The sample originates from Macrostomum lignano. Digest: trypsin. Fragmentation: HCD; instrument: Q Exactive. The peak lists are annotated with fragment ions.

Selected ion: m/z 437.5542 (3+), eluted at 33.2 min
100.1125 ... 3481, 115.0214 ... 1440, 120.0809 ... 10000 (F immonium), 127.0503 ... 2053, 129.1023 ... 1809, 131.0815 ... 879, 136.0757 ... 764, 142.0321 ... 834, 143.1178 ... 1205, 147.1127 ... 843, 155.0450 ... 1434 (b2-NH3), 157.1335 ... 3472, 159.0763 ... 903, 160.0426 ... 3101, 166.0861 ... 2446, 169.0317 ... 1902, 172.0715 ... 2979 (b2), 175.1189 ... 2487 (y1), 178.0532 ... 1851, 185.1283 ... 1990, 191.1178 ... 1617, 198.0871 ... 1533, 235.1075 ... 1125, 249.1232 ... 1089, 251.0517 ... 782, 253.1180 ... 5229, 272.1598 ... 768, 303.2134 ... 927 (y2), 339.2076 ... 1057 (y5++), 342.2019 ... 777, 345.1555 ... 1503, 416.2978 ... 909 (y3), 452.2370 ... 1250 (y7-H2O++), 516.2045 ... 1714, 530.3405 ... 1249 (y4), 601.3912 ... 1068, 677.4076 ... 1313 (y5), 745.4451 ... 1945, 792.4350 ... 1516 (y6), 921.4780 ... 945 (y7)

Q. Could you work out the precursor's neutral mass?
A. Mass (neutral) 1309.641 Da, computed as (m/z − 1.00728) × 3.

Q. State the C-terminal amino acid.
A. Arginine, i.e. R.

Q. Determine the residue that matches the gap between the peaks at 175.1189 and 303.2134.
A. Subtraction gives 128.0945, which matches the residue mass of lysine (K) (128.0950).

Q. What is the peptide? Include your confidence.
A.
1. GNAFEDFNLKR 0.99

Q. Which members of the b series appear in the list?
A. b2.

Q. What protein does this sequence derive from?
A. RNA helicase (A0A1I8IM45), residues 37 to 47.